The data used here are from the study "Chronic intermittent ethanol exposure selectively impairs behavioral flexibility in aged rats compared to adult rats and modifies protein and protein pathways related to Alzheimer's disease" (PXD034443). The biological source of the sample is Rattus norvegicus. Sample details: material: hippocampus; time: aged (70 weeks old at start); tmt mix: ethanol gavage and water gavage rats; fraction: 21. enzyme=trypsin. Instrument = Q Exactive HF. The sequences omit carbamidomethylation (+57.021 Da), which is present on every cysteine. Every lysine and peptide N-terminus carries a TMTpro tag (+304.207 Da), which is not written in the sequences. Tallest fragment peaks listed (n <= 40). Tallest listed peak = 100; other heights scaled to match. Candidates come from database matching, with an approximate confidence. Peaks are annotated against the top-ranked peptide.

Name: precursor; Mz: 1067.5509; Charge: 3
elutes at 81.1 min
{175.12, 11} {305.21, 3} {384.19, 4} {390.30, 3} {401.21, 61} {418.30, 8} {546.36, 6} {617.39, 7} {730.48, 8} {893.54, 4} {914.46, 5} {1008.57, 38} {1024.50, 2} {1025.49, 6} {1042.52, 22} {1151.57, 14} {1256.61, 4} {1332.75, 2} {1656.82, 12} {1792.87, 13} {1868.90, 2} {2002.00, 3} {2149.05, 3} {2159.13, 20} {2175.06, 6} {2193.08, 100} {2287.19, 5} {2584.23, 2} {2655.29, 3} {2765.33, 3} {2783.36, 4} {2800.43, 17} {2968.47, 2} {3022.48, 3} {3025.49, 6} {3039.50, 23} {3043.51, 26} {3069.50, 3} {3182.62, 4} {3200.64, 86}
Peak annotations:
* 175.12 = y1 +R
* 401.21 = y3 +PE
* 914.46 = y8
* 1042.52 = y9 +Q
* 1656.82 = y14
* 1868.90 = y16 +PD
* 2193.08 = y19 +PIN
* 2584.23 = y22 +LYD
* 2655.29 = y23 +A
* 2783.36 = y24 +Q
* 418.30 = b1 +L
* 546.36 = b2 +Q
* 617.39 = b3 +A
* 730.48 = b4 +L
* 893.54 = b5 +Y
* 1008.57 = b6 +D
* 1332.75 = b9 +PIN
* 2159.13 = b16
* 2287.19 = b17 +Q
* 2800.43 = b22
* 384.19 = y3-NH3
* 1024.50 = y9-H2O
* 1025.49 = y9-NH3
* 2175.06 = y19-H2O
* 2765.33 = y24-H2O
* 390.30 = a1
* 3200.64 = prec
* 305.21 = cleaved tag
Top hit: LQALYDPINPDRETLDQPSLTDPER (confidence 0.50) or IQALYDPINPDRETLDQPSLTDPER (confidence 0.50)
The sequence fits with Ile and with Leu.